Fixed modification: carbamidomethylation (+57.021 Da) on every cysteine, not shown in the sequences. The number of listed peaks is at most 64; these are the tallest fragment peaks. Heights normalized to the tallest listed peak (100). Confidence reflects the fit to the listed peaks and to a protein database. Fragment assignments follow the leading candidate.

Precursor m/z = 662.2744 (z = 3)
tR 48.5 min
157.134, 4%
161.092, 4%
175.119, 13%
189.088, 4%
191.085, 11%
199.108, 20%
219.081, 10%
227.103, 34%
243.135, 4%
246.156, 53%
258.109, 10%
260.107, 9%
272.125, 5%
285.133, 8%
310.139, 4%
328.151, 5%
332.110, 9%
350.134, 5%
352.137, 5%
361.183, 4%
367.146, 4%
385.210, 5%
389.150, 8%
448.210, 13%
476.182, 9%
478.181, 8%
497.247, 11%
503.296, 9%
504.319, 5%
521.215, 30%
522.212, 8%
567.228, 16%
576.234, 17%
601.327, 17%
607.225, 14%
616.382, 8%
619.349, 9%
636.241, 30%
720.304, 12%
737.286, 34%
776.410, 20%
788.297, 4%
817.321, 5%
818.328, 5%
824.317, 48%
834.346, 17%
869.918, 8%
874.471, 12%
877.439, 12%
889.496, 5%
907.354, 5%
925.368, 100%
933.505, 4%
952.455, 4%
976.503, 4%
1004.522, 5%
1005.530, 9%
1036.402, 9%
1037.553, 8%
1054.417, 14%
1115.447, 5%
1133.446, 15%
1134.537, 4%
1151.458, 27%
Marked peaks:
m/z 925.368: y8
m/z 246.156: y2
m/z 824.317: y7
m/z 227.103: int. PE
m/z 737.286: y6
m/z 521.215: y4
m/z 636.241: y5
m/z 1151.458: y10
m/z 199.108: int. PE-28
m/z 576.234: y10^2+
m/z 834.346: b7
m/z 567.228: y10-18^2+
m/z 1133.446: y10-18
m/z 607.225: b5
m/z 1054.417: y9
m/z 175.119: y1
m/z 720.304: b6
m/z 191.085: a2
m/z 219.081: b2
m/z 258.109: int. QE
m/z 260.107: int. MQ
m/z 332.110: b3-18
m/z 476.182: int. SMQE
m/z 1036.402: y9-18
m/z 478.181: b4
m/z 389.150: int. MQE
m/z 818.328: b7-17 iso1
m/z 907.354: y8-18
m/z 328.151: int. PET
m/z 817.321: b7-17
m/z 189.088: int. TS
m/z 243.135: int. EL
m/z 310.139: int. PET-18
m/z 161.092: int. TS-28
m/z 361.183: y3
Shortlist:
- MSMQELNPETSTDCDAR [0.99]
Modified residues: only the fixed ones
Precursor error: +2.1 ppm
Explained intensity: 74%
Organism: Homo sapiens
Residues the ladder does not order: M1-S2, M3-Q4

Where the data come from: Biological source: Homo sapiens. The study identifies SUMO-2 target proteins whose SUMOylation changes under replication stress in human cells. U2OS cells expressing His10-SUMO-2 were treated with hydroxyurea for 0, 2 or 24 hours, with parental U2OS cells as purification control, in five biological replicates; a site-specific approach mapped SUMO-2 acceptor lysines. Sample details: strain: U2OS; treatment: hydroxyurea; time: 24 h; extract: His10-SUMO-2 conjugate purification (denaturing). For digestion, trypsin was used. The peptide ions were fragmented by HCD.